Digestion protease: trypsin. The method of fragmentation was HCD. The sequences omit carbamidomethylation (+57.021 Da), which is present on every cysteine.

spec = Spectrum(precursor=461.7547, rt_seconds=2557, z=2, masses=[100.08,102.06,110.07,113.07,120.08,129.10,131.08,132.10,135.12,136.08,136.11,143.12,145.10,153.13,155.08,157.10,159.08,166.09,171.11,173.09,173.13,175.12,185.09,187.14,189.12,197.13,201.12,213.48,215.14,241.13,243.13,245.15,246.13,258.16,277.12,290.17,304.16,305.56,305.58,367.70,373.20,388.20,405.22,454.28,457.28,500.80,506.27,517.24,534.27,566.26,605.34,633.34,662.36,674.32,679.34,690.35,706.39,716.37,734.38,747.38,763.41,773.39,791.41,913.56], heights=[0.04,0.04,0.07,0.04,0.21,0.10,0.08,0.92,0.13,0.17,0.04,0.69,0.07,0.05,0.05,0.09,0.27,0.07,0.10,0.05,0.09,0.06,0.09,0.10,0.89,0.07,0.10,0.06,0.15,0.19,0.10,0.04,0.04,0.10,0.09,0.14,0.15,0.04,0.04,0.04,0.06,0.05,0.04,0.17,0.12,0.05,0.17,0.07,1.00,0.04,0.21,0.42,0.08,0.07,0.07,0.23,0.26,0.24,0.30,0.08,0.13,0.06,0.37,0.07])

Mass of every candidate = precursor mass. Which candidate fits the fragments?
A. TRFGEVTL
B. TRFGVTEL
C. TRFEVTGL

C - TRFEVTGL.

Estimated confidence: 99%
Explained peaks:
mz,ion
132.10,y1
189.12,y2
290.17,y3
258.16,b2
405.22,b3
534.27,b4
633.34,b5
734.38,b6
367.70,b6++
791.41,b7
171.11,y2-H2O
241.13,b2-NH3
388.20,b3-NH3
517.24,b4-NH3
716.37,b6-H2O
773.39,b7-H2O
506.27,a4
605.34,a5
706.39,a6
763.41,a7
131.08,internal-TG-CO
159.08,internal-TG
173.13,internal-VT-CO
201.12,internal-VT
277.12,internal-FE
102.06,imm E
120.08,imm F